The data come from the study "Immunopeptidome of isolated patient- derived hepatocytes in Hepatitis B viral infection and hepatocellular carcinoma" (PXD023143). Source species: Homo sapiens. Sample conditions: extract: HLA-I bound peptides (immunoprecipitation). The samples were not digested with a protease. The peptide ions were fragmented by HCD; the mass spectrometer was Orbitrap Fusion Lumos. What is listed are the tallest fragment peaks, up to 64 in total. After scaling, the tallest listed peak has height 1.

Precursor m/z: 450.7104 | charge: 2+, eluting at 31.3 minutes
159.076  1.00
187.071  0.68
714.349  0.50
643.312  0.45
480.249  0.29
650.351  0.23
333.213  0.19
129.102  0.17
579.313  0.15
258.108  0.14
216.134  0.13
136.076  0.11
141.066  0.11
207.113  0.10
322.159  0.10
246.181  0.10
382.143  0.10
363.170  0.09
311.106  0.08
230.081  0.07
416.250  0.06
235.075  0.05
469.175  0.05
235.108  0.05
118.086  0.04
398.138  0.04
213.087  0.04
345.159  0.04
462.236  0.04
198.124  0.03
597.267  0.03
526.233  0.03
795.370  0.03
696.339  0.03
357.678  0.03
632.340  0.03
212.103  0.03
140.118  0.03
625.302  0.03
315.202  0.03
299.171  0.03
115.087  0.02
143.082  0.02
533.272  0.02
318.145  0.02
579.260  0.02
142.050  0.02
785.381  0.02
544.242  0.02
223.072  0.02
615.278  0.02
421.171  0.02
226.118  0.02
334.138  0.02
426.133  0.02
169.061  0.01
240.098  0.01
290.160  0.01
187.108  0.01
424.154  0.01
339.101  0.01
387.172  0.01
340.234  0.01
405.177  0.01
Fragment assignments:
y1 +V 118.086
y2 +K 246.181
y3 +S 333.213
y4 +M[Oxidation] 480.249
y5 +Y 643.312
y5^2+ 322.159
y6 +A 714.349
y6^2+ 357.678
y7 +A 785.381
b2 +DA 187.071
b3 +A 258.108
b4 +Y 421.171
y3-H2O 315.202
y4-CH4SO 416.250
y4-H2O 462.236
y5-CH4SO 579.313
y5-H2O 625.302
y5-CH4SO^2+ 290.160
y6-CH4SO 650.351
y6-H2O 696.339
b2-H2O 169.061
b3-H2O 240.098
a2 159.076
int. AA-CO 115.087
int. AA 143.082
int. SK-H2O 198.124
int. AY-CO 207.113
int. SK 216.134
int. M[Oxidation]S 235.075
int. AY 235.108
int. YM[Oxidation] 311.106
int. M[Oxidation]SK-H2O 345.159
int. M[Oxidation]SK 363.170
int. AYM[Oxidation] 382.143
int. YM[Oxidation]S 398.138
int. AYM[Oxidation]S 469.175
int. YM[Oxidation]SK 526.233
imm. Y 136.076
Candidates, best first:
1. DAAYM[Oxidation]SKV (secure)
Modifications: oxidation on M5
Error: +0.4 ppm
Cleavages seen: 7 of 7
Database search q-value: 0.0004
From protein: Keratin, type II cytoskeletal 7 (KRT7, P08729)
Species: Homo sapiens
Observed mass: 899.406 Da
Stretches of unproven order: none